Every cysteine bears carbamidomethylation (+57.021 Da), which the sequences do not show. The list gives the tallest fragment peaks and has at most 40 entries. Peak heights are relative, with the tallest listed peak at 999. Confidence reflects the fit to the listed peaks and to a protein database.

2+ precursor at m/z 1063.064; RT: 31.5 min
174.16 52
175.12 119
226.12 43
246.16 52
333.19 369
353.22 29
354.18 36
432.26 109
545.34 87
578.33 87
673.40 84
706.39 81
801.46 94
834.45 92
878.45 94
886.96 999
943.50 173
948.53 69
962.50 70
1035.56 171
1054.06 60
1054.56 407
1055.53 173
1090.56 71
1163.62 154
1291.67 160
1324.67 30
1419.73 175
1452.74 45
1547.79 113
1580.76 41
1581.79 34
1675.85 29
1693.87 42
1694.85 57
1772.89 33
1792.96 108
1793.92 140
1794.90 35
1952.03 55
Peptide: [Gln->pyro-Glu]-QKLPQQQQQSFQQLVSAR
Confidence in the match: almost certain
Also possible: nothing close
PTMs: cyclisation to pyroglutamate on the N-terminus
Formula: C92H149N29O29
Monoisotopic mass: 2124.1076 Da
Matched intensity: 88%
Source protein: Prospero homeobox protein 1 (Prox1, P48437)
Protein positions: 211-228
Species: Mus musculus
Measured neutral mass: 2124.113 Da
Interpreted peaks:
175.12  y1
226.12  int. PQ
246.16  y2
333.19  y3
353.22  b3
354.18  int. PQQ
432.26  y4
545.34  y5
578.33  b5
673.40  y6
706.39  b6
801.46  y7
834.45  b7
878.45  y15-NH3(2+)
886.96  y15(2+)
943.50  y16(2+)
948.53  y8
962.50  b8
1035.56  y9
1054.06  parent-H2O(2+)
1054.56  parent-NH3(2+)
1090.56  b9
1163.62  y10
1291.67  y11
1324.67  b11
1419.73  y12
1452.74  b12
1547.79  y13
1675.85  y14
1693.87  b14
1772.89  y15
1792.96  b15

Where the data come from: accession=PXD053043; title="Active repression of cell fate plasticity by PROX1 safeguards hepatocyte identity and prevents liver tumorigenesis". Sample source (organism): Mus musculus. Nuclei isolated from liver or hippocampus; PROX1 or control IgG immunoprecipitation on Protein A/G beads; trypsin digestion by autoSP3; nanoLC C18 60 min gradient, Orbitrap Exploris 480, data-dependent acquisition, MaxQuant label-free quantification. Recorded for this sample: strain: C57BL/6N; extract: nuclear lysate immunoprecipitation. Enzyme used for proteolysis: trypsin. The mass spectrometer used was Orbitrap Exploris 480, with HCD as the fragmentation method.